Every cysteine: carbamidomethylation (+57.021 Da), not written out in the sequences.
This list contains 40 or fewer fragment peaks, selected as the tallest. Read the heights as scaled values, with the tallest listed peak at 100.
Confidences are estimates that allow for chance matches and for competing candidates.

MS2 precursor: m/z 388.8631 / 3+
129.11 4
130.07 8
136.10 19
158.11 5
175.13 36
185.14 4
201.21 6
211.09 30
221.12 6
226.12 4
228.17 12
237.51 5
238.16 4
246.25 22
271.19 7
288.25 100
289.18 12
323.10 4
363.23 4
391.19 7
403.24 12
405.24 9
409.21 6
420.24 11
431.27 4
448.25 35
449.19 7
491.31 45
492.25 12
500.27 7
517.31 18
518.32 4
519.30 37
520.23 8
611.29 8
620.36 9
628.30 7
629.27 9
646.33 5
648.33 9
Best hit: ARYGAENDIR
Estimated probability: 99%
Share of listed intensity explained: 70%
Bond coverage: 8 of 9
From protein: Transcription termination/antitermination protein NusA (nusA, A0A7Y7URZ5)
Measured neutral mass: 1163.567 Da
Annotation:
129.11 4 ?
130.07 8 ?
136.10 19 immonium Y
158.11 5 y1-NH3
175.13 36 y1
185.14 4 ?
201.21 6 ?
211.09 30 b2-NH3
221.12 6 ?
226.12 4 ?
228.17 12 b2
237.51 5 ?
238.16 4 ?
246.25 22 ?
271.19 7 y2-NH3
288.25 100 y2
289.18 12 ?
323.10 4 ?
363.23 4 a3
391.19 7 b3
403.24 12 y3
405.24 9 ?
409.21 6 ?
420.24 11 a4
431.27 4 b4-NH3
448.25 35 b4
449.19 7 b4 iso1
491.31 45 ?
492.25 12 ?
500.27 7 y4-NH3
517.31 18 y4
518.32 4 y4 iso1
519.30 37 b5
520.23 8 b5 iso1
611.29 8 ?
620.36 9 ?
628.30 7 y5-H2O
629.27 9 y5-NH3
646.33 5 y5
648.33 9 b6

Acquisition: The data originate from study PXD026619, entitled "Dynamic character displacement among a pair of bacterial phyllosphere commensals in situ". Species in the dataset: Rhizobium sp. Leaf68 and Sphingomonas sp. Leaf257. Protein cleavage by trypsin. Measured on Orbitrap Fusion (HCD). Fragments were measured at unit resolution, so match them within 0.5 m/z.